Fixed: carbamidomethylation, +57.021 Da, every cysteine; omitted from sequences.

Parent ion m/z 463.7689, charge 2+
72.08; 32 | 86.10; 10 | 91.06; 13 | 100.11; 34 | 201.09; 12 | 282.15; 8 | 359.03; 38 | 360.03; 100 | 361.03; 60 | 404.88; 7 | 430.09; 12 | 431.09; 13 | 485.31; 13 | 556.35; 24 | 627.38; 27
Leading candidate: EAVAAGPAIK [high, 90%]
Modified residues: none
Elemental formula: C41H71N11O13
Calculated mass: 925.5233 Da
Intensity explained: 31%
Source protein: Peptidase M3A/M3B catalytic domain-containing protein (CHLRE_01g023350v5, A0A2K3E673)
Residues: 608-617
Taxon: Chlamydomonas reinhardtii
Order not shown by the fragments: E1-A2, G6-K10
Annotation:
72.08; 32 = imm(V) | 86.10; 10 = imm(L/I) | 91.06; 13 = unassigned | 100.11; 34 = unassigned | 201.09; 12 = b_2 | 282.15; 8 = b_3-H2O | 359.03; 38 = unassigned | 360.03; 100 = unassigned | 361.03; 60 = unassigned | 404.88; 7 = unassigned | 430.09; 12 = unassigned | 431.09; 13 = unassigned | 485.31; 13 = y_5 | 556.35; 24 = y_6 | 627.38; 27 = y_7

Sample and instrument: The material is from Chlamydomonas reinhardtii. Sample conditions: material: soluble secretome of mating gametes; extract: SDS-PAGE gel slice, tryptic digest. For digestion, trypsin was used. Mass spectrometer used: Orbitrap Fusion.